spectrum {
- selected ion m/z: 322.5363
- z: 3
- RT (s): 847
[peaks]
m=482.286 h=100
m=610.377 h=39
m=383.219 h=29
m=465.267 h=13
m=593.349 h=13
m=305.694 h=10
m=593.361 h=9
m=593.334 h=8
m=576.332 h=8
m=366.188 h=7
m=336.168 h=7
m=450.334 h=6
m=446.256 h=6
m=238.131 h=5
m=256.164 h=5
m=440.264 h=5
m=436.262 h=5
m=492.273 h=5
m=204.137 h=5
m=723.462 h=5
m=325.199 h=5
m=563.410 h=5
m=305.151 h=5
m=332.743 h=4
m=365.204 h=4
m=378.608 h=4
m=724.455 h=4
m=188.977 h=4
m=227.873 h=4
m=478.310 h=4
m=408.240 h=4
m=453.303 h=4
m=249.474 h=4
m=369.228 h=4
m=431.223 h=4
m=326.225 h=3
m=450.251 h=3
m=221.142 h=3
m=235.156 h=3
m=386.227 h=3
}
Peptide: (+42.01)-SILKVHAR (very likely, 95%)
PTMs: acetylation on the N-terminus; Formula: C43H76N14O11; Monoisotopic mass: 964.5818 Da; Precursor error: +5.4 ppm; Bonds covered: 4 of 7; Observed mass: 964.587 Da; Residues whose order the peaks leave open: S1-I2, H6-R8
Assignments: 305.694: y5^2 | 365.204: y3-18 | 366.188: y3-17 | 383.219: y3 | 482.286: y4 | 593.349: y5-17 | 610.377: y5 | 723.462: y6

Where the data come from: Species: Ovis aries. Enzyme used for proteolysis: trypsin. Measurements were performed with timsTOF Pro as the instrument.